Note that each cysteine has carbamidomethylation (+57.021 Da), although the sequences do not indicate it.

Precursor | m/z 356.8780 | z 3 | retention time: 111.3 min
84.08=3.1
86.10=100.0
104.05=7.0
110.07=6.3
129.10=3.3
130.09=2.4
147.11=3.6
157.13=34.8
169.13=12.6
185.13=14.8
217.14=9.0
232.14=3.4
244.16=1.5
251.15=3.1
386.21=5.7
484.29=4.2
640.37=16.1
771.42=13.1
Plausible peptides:
1) LALMGVHSLK - secure
Chemical formula: C48H85N13O12S
Mass error: -3.7 ppm
Backbone bonds with an ion: 5 of 9
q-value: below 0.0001
Taxon: Pseudomonas putida
Order not fixed by the main ion series: L1-A2, G5-V6, H7-L9
Ion assignments: 84.08 K-NH3 immonium; 86.10 L/I immonium; 104.05 M immonium; 110.07 H immonium; 129.10 y1-H2O; 130.09 y1-NH3; 147.11 y1; 157.13 a2; 185.13 b2; 386.21 y7++; 484.29 y4; 640.37 y6; 771.42 y7

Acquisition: The material is from Pseudomonas putida KT2440. Experimental condition: strain: PaW85 (KT2440 isogenic); material: whole cells; genotype: rluA deletion; medium: M9 glucose + casamino acids; time: mid-log phase. The peptides come from proteins digested with trypsin. The experiment used LTQ Orbitrap XL as its mass spectrometer.